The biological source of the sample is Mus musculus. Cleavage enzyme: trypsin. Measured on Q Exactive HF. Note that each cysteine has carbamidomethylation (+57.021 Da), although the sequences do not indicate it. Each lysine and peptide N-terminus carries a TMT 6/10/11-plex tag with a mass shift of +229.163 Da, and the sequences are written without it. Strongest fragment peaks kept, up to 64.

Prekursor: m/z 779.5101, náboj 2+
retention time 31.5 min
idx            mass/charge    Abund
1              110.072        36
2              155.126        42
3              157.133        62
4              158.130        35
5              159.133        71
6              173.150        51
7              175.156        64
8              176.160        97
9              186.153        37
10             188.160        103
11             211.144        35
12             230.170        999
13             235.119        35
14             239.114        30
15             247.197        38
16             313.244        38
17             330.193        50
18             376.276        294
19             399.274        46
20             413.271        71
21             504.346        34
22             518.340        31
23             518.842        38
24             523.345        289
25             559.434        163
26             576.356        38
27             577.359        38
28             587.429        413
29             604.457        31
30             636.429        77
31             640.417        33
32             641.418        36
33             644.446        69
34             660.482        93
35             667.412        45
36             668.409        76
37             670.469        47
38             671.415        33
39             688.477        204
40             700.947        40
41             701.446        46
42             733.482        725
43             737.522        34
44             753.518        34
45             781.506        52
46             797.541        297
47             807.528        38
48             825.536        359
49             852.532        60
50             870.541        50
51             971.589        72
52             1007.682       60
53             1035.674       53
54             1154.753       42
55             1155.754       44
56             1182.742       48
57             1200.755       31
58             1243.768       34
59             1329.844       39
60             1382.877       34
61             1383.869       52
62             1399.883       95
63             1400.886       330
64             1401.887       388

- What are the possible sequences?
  {"KTHPLFK": "99%"}

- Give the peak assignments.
  230.170,tag ion
733.482,y4
587.429,b1
825.536,b3
797.541,a3
376.276,y1
523.345,y2
688.477,b2
559.434,a1
660.482,a2
636.429,y3
971.589,y6
1007.682,a5
1035.674,b5
870.541,y5
1182.742,b6
670.469,b2-H2O
1155.754,a6 13C
1154.753,a6
807.528,b3-H2O
518.842,b5²⁺ 13C
110.072,imm. H
211.144,internal-PL
235.119,internal-HP
518.340,b5²⁺
239.114,internal-TH

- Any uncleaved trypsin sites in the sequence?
  The enzyme failed to cut after K1, giving a count of 1.